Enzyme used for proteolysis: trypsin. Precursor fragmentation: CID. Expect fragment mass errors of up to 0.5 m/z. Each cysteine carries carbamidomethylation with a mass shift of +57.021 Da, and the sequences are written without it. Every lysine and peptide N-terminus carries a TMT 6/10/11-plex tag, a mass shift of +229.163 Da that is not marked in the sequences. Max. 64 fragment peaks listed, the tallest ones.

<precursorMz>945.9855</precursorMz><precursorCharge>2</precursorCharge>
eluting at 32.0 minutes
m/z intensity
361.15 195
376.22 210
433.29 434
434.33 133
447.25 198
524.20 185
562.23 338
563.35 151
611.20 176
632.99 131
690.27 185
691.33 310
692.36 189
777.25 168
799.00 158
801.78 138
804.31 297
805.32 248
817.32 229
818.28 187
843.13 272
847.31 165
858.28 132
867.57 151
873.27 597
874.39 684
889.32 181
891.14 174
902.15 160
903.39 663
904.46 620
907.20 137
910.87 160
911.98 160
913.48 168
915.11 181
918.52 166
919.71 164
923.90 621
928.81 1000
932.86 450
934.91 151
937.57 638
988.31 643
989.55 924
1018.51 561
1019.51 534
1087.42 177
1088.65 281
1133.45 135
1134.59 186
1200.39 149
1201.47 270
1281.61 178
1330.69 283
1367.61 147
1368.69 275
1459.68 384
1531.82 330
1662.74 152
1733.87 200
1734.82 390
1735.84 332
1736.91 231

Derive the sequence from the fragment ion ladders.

At charge 2+, a precursor m/z of 945.9855 gives a neutral mass of 1889.956 Da.

Starting from water plus a proton (19.018), the y series reads from the C-terminus:
y1 376.22: +357.20 = K(+229.16)
y2 433.29: +57.07 = G
y3 562.23: +128.94 = E
y4 691.33: +129.10 = E
y5 804.31: +112.98 = L/I
y6 903.39: +99.08 = V
y7 1018.51: +115.12 = D
y8 1133.45: +114.94 = D
y10 1367.61: +234.16 = a mass that would fit A + Y, or F + S, or H + P, or M(+15.99) + S
MH+ minus the last y ion: 523.35 = a mass that would fit F + F, or F + M(+15.99), or M + Y, or M(+15.99) + M(+15.99), after taking off the terminal +229.16

b-ion ladder, read starting at the N-terminus, from a single proton (1.007):
b1 361.15: +360.14 = M with the terminal +229.16
b2 524.20: +163.05 = Y
b3 611.20: +87.00 = S
b5 873.27: +262.07 = a mass that would fit D + F, or D + M(+15.99), or M + M, or V + Y
b6 988.31: +115.04 = D
b7 1087.42: +99.11 = V
b8 1200.39: +112.97 = L/I

Between the cleavages of b 611.20 and y 1133.45, by the precursor mass: 147.32 = F

So the match is MYSFDDVLEEGK, and its mass works out to 1889.949 Da. The steps do not tell L from I, so the letters chosen there are not shown by the ladders.

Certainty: high
Peak assignments: y_1 at 376.22 | y_2 at 433.29 | y_3 at 562.23 | y_4 at 691.33 | y_5 at 804.31 | y_6 at 903.39 | y_7 at 1018.51 | y_8 at 1133.45 | y_10 at 1367.61 | b_1 at 361.15 | b_2 at 524.20 | b_3 at 611.20 | b_5 at 873.27 | b_6 at 988.31 | b_7 at 1087.42 | b_8 at 1200.39 | y_2 13C at 434.33 | y_3 13C at 563.35